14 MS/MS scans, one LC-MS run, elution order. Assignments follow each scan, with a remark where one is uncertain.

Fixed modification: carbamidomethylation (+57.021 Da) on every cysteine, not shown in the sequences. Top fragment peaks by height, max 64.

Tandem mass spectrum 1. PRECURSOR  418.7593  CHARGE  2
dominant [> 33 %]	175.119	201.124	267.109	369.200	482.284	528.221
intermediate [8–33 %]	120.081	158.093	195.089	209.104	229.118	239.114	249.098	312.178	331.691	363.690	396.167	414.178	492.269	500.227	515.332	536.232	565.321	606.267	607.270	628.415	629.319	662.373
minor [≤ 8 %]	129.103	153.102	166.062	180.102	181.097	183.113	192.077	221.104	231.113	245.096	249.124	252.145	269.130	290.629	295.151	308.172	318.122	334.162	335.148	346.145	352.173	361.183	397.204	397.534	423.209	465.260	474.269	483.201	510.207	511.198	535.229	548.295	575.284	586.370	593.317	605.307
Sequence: AHIVAGLR
Posterior probability: 90%
Could also be: none close
Mods: none; Chemical formula: C37H65N13O9; Calculated mass: 835.5028 Da; Error: +1.5 ppm; Intensity explained: 13%
Peak identities: {"y1-NH3": 158.093, "y1": 175.119, "b2": 209.104, "y5": 515.332, "y6": 628.415}
Likely co-fragmented peptide: HEFNPM[+15.9949]LGHR [z=3] - b2 267.109, y2 312.178, y3 369.200, b3 414.178, y4 482.284, b4 528.221, y5 629.319

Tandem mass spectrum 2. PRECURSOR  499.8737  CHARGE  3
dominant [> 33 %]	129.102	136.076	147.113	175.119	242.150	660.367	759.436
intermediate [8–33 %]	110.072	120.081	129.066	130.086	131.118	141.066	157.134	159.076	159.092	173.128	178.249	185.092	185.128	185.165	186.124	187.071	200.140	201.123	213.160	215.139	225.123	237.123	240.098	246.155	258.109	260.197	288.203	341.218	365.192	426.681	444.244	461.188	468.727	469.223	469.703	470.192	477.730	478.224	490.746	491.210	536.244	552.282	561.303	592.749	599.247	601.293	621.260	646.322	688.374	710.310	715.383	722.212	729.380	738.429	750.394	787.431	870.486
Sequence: ADYDWHTTAM[+15.9949]DR
Posterior probability: 90%
Could also be: none close
Mods: oxidation on M10; Chemical formula: C63H88N18O23S; Calculated mass: 1496.5990 Da; Error: +0.2 ppm; Intensity explained: 11%
Peak identities: {"imm H": 110.072, "imm Y": 136.076, "a2": 159.076, "imm W": 159.092, "y1": 175.119, "b2": 187.071, "y6": 710.310}
Likely co-fragmented peptide: LQVVVTDAR [z=2] - b2 242.150, y2 246.155, b3 341.218, y5 561.303, y6 660.367, y7 759.436

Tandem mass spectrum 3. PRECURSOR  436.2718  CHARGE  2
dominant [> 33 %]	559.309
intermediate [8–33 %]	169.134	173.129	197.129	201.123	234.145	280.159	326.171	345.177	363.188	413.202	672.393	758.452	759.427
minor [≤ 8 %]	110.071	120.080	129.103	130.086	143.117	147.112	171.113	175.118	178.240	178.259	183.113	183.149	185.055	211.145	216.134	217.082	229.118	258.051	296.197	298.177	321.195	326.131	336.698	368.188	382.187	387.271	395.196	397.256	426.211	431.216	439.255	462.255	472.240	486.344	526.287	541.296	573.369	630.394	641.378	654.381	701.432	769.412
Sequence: IGAGSVVLR
Posterior probability: 90%
Could also be: none close
Mods: none; Chemical formula: C38H70N12O11; Calculated mass: 870.5287 Da; Error: +0.4 ppm; Intensity explained: 12%
Peak identities: {"a2": 143.117, "b2": 171.113, "y1": 175.118, "b5-H2O": 368.188, "y3": 387.271, "y4": 486.344, "y5": 573.369, "y6": 630.394, "y7": 701.432, "y8": 758.452}
Likely co-fragmented peptide: ISIPVESK [z=2] - y1 147.112, b2 201.123, y2 234.145, y3 363.188, y4 462.255, y5 559.309, y6 672.393, y7 759.427

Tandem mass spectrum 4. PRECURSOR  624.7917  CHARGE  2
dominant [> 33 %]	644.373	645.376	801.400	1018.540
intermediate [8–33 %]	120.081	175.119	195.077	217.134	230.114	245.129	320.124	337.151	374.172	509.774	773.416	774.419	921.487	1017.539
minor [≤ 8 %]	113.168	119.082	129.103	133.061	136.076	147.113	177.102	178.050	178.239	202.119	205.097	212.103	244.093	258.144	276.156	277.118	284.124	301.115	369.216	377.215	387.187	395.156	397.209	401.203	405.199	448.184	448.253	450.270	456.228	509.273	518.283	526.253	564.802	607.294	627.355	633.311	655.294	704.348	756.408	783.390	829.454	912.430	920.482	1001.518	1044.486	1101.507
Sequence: FGDQPADLEEK
Posterior probability: 99%
Could also be: none close
Mods: none; Chemical formula: C54H81N13O21; Calculated mass: 1247.5670 Da; Error: +1.5 ppm; Intensity explained: 27%
Peak identities: {"imm F": 120.081, "y1-H2O": 129.103, "y1": 147.113, "a2": 177.102, "b2": 205.097, "y2-H2O": 258.144, "y2": 276.156, "int PAD": 284.124, "int GDQ": 301.115, "b3": 320.124, "y3-H2O": 387.187, "int PADL": 397.209, "y7^2": 401.203, "y3": 405.199, "b4": 448.184, "y8-H2O^2": 456.228, "y4": 518.283, "int PADLE": 526.253, "y5": 633.311, "int PADLEE": 655.294, "y6": 704.348, "y7-H2O": 783.390, "y7": 801.400, "y8-NH3": 912.430, "y9": 1044.486, "y10": 1101.507}
Likely co-fragmented peptide: TQPFEPVATTR [z=2] - y1 175.119, b2 230.114, y3 377.215, y4 448.253, y6 644.373, y7 773.416, y8 920.482, y9 1017.539

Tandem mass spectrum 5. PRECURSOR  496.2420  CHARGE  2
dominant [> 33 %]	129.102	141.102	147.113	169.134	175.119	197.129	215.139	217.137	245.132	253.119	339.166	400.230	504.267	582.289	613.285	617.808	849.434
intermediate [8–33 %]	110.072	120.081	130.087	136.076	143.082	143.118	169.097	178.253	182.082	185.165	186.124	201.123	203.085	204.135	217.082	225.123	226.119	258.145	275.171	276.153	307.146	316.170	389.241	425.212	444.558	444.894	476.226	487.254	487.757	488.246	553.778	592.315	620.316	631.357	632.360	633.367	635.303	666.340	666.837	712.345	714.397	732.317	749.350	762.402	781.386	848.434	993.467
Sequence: ELNMDLEK
Posterior probability: 99%
Could also be: none close
Mods: none; Chemical formula: C41H70N10O16S; Calculated mass: 990.4692 Da; Error: +0.3 ppm; Intensity explained: 25%
Peak identities: {"y1-H2O": 129.102, "y1-NH3": 130.087, "y1": 147.113, "a2": 215.139, "b2-H2O": 225.123, "y2-H2O": 258.145, "y2": 276.153, "b3-H2O": 339.166, "y3": 389.241, "y4": 504.267, "y5": 635.303, "y6-NH3": 732.317, "y6": 749.350}

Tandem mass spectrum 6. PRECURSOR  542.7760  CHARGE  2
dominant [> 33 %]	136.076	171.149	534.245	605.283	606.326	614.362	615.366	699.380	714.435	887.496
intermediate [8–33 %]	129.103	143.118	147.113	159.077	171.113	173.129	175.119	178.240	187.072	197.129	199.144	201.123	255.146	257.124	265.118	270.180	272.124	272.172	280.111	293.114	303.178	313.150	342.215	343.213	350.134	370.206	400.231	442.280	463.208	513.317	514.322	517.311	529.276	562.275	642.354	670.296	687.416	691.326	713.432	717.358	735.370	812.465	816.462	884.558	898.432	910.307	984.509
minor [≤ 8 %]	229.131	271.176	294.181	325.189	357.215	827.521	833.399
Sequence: SLTLGM[+15.9949]YQR
Posterior probability: 90%
Could also be: none close
Mods: oxidation on M6; Chemical formula: C46H77N13O15S; Calculated mass: 1083.5383 Da; Error: -0.8 ppm; Intensity explained: 12%
Peak identities: {"imm Y": 136.076, "a2": 173.129, "y1": 175.119, "b2": 201.123, "y2": 303.178, "y5": 670.296}
Likely co-fragmented peptide: AGAGLVTAAVPR [z=2] - b4 257.124, y2 272.172, b5 370.206, y4 442.280, y5 513.317, y6 614.362, y7 713.432

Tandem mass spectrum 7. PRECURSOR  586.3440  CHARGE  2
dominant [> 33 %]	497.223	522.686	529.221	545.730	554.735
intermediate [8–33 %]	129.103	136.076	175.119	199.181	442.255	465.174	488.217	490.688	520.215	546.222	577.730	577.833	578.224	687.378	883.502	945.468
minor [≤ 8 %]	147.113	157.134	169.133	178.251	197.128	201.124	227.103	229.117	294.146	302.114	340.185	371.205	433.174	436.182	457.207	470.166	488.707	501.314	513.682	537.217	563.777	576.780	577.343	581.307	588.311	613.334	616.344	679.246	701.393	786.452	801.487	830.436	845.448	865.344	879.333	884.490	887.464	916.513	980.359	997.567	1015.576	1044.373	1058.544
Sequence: RVDELISALR
Posterior probability: 90%
Could also be: none close
Mods: none; Chemical formula: C50H90N16O16; Calculated mass: 1170.6721 Da; Error: +1.2 ppm; Intensity explained: 10%
Peak identities: {"y1": 175.119, "b3": 371.205, "precursor-H2O^2": 577.343, "precursor-NH3^2": 577.833, "b5": 613.334, "y7": 801.487, "b8": 884.490, "y8": 916.513, "b9": 997.567, "y9": 1015.576}

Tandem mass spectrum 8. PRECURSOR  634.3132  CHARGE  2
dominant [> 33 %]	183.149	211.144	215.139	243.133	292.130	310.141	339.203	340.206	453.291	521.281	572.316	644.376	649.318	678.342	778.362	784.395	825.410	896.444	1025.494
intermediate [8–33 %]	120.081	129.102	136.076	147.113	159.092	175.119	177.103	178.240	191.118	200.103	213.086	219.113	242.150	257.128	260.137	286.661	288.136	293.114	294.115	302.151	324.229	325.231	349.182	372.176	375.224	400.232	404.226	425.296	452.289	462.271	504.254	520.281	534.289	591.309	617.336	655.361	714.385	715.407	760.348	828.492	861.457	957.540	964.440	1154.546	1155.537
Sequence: LEEAFSELSSR
Posterior probability: 99%
Could also be: none close
Mods: none; Chemical formula: C54H86N14O21; Calculated mass: 1266.6092 Da; Error: +2.1 ppm; Intensity explained: 24%; Taxon: Moorella thermoacetica
Peak identities: {"imm F": 120.081, "y1": 175.119, "a2": 215.139, "b2": 243.133, "y3": 349.182, "b3": 372.176, "y4": 462.271, "y5": 591.309, "y6": 678.342, "y7": 825.410, "y8": 896.444, "y9": 1025.494, "y10": 1154.546}

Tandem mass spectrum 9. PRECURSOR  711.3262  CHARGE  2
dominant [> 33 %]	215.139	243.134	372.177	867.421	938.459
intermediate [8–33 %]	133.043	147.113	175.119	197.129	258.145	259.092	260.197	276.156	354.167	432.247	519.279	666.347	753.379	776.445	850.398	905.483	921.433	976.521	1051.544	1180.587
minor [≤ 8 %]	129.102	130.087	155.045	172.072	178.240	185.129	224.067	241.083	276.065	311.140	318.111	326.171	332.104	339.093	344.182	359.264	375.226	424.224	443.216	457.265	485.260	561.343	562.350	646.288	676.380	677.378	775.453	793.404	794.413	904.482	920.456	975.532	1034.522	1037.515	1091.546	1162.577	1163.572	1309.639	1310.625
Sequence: GNCDAEVDAMVLK
Posterior probability: 90%
Could also be: none close
Mods: only the fixed ones; Chemical formula: C57H96N16O22S2; Calculated mass: 1420.6327 Da; Error: +3.7 ppm; Intensity explained: 10%
Peak identities: {"y1-H2O": 129.102, "y1-NH3": 130.087, "imm C(cam)": 133.043, "y1": 147.113, "b2-NH3": 155.045, "b2": 172.072, "y2": 260.197, "b3": 332.104, "y3": 359.264, "y5": 561.343, "y6": 676.380, "y8": 904.482, "y9": 975.532}
Likely co-fragmented peptide: LEEIANSFSGVEK [z=2] - b2 243.134, y2 276.156, b3 372.177, y3 375.226, y4 432.247, b4 485.260, y5 519.279, y6 666.347, y7 753.379, y8 867.421, y9 938.459, y10 1051.544, y11 1180.587, y12 1309.639

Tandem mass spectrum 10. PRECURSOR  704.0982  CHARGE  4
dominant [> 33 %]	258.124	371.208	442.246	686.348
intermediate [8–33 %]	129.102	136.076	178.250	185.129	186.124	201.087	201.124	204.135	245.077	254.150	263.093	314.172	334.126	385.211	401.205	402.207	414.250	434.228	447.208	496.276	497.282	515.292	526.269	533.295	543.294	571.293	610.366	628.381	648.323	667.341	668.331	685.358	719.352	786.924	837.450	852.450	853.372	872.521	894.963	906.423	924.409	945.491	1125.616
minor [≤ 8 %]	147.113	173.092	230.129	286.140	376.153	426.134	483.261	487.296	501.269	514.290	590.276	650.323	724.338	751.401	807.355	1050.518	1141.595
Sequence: YGKPYDEATDTYQRPPLVADVTEGK
Posterior probability: 99%
Could also be: none close
Mods: none; Chemical formula: C125H189N31O43; Calculated mass: 2812.3556 Da; Error: +2.9 ppm; Intensity explained: 29%; Taxon: Moorella thermoacetica
Peak identities: {"y1-H2O": 129.102, "imm Y": 136.076, "y1": 147.113, "y2-H2O": 186.124, "y2": 204.135, "int VAD": 286.140, "int PYD": 376.153, "int VADV": 385.211, "y8-NH3^2": 401.205, "y4": 434.228, "int PLVAD": 496.276, "y5-H2O": 515.292, "y5": 533.295, "y6": 648.323, "y7": 719.352, "b6": 724.338, "y14^2": 786.924, "y15^2": 837.450, "b7": 853.372, "y16^2": 894.963, "b8": 924.409, "y17^2": 945.491, "y11": 1125.616}

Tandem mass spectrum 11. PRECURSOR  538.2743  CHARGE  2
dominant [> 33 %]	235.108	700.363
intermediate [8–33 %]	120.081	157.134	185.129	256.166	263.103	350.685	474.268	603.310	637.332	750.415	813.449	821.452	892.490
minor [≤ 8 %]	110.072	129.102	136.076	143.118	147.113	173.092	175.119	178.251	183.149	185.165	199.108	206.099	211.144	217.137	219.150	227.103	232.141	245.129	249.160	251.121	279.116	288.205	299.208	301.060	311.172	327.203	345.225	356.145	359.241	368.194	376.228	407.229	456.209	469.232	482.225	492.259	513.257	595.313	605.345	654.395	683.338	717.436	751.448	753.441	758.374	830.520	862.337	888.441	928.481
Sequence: DFLPEELGR
Posterior probability: 99%
Could also be: none close
Mods: none; Chemical formula: C48H74N12O16; Calculated mass: 1074.5346 Da; Error: -0.5 ppm; Intensity explained: 55%
Peak identities: {"imm F": 120.081, "y1": 175.119, "int LP-CO": 183.149, "int PE-CO": 199.108, "int LP": 211.144, "int PE": 227.103, "y2": 232.141, "a2": 235.108, "b2": 263.103, "y3": 345.225, "y6^2": 350.685, "int PEE": 356.145, "y7^2": 407.229, "int LPEE": 469.232, "y4": 474.268, "y5": 603.310, "y6-NH3": 683.338, "y6": 700.363, "y7": 813.449}
Likely co-fragmented peptide: ALAALYDLAR [z=2] - b2 185.129, b3 256.166, b4 327.203, y3 359.241, y5 637.332, y6 750.415, y7 821.452, y8 892.490

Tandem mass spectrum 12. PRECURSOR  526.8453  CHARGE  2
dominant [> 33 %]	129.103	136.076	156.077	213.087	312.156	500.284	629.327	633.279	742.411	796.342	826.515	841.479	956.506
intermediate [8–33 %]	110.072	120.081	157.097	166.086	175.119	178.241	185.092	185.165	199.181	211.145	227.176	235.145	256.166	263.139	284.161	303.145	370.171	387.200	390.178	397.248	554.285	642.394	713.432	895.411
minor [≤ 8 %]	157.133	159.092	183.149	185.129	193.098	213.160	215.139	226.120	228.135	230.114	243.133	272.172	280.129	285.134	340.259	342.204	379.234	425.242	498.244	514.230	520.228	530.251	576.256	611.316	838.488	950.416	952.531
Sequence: LLLAGSILPR
Posterior probability: 90%
Could also be: none close
Mods: none; Chemical formula: C49H89N13O12; Calculated mass: 1051.6754 Da; Error: +0.6 ppm; Intensity explained: 12%
Peak identities: {"y1": 175.119, "a2": 199.181, "b2": 227.176, "y2": 272.172, "b3": 340.259, "y6": 642.394, "y7": 713.432, "y8": 826.515}

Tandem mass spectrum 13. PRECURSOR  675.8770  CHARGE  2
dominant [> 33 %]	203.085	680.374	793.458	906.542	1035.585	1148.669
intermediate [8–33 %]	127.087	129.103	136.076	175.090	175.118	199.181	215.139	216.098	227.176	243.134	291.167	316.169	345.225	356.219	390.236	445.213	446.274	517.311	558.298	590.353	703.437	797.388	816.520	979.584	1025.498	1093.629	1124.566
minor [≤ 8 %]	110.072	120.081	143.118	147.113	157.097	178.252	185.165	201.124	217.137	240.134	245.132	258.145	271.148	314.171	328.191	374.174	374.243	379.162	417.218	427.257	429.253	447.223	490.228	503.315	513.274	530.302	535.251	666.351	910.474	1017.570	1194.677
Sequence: AMLELLYATGLR
Posterior probability: 99%
Could also be: none close
Mods: none; Chemical formula: C61H103N15O17S; Calculated mass: 1349.7377 Da; Error: +1.3 ppm; Intensity explained: 62%
Peak identities: {"imm Y": 136.076, "a2": 175.090, "y1": 175.118, "b2": 203.085, "int LE-CO": 215.139, "int ML-CO": 217.137, "int LE": 243.134, "int ML": 245.132, "b3": 316.169, "y3": 345.225, "int LEL": 356.219, "int MLE": 374.174, "a4": 417.218, "b4": 445.213, "y4": 446.274, "y5": 517.311, "a5": 530.302, "b5": 558.298, "y6": 680.374, "y7": 793.458, "y8": 906.542, "y9-H2O": 1017.570, "y9": 1035.585, "y10": 1148.669}
Likely co-fragmented peptide: LIVDLMYEGGIK [z=2] - y1 147.113, b2 227.176, y4 374.243, y6 666.351, y7 797.388, y8 910.474, y9 1025.498, y10 1124.566

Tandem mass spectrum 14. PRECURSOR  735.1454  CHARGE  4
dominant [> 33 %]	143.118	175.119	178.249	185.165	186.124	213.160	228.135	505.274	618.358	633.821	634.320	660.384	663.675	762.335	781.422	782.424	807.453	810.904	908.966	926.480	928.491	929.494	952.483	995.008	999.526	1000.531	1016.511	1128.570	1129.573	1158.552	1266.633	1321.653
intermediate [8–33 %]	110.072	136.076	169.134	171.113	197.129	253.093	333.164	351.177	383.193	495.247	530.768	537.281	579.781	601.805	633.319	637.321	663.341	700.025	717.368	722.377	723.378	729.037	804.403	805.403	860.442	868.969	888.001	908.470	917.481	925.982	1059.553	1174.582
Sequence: VLPDLDEAYFPTRPIVPFLEVVHDR
Posterior probability: 60%
Could also be: anything else (prob. 40%)
Peak identities: {"imm H": 110.072, "imm Y": 136.076, "y1": 175.119, "a2": 185.165, "b2": 213.160, "y15^2": 888.001, "b9": 1016.511}

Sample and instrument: The biological material was derived from Moorella thermoacetica ATCC 39073. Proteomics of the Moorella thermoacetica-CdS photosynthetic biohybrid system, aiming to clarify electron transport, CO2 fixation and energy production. Experimental condition: strain: ATCC 39073. Proteins were digested with trypsin. Instrument used: Orbitrap Fusion Lumos. Fragmentation used: HCD.